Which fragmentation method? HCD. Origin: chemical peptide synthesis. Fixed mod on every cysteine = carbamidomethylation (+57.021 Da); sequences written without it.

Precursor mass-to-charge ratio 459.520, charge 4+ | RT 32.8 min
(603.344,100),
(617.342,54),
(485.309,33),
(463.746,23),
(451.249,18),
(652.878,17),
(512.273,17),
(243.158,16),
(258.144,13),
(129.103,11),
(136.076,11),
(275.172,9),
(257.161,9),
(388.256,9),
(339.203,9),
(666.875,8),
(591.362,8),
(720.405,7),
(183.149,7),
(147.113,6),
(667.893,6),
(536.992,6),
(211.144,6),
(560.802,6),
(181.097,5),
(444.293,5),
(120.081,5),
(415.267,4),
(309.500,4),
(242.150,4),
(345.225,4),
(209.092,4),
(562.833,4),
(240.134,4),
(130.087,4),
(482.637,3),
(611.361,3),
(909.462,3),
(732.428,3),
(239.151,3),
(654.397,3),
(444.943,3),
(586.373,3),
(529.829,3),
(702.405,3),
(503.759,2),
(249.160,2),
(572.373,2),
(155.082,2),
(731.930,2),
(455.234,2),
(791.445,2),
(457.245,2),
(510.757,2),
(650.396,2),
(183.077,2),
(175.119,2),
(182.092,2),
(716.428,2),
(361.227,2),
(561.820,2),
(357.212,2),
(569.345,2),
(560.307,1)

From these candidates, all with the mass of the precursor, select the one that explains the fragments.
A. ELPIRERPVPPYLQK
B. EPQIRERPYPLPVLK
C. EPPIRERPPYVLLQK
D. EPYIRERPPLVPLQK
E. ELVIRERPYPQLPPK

D, peptide EPYIRERPPLVPLQK.

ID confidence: high, 99%
What each peak is: [(129.103, "y1-H2O"), (130.087, "y1-NH3"), (136.076, "imm(Y)"), (147.113, "y1"), (183.149, "int PL-CO"), (209.092, "b2-H2O"), (211.144, "int PL"), (242.150, "int LQ"), (243.158, "y4++"), (257.161, "y2-H2O"), (258.144, "y2-NH3"), (275.172, "y2"), (339.203, "int PLQ"), (388.256, "y3"), (444.943, "y11+++"), (463.746, "b7-H2O++"), (482.637, "y12+++"), (485.309, "y4"), (512.273, "b8-H2O++"), (536.992, "y13+++"), (560.802, "b9-H2O++"), (569.345, "y14+++"), (617.342, "b10-H2O++"), (666.875, "b11-H2O++")]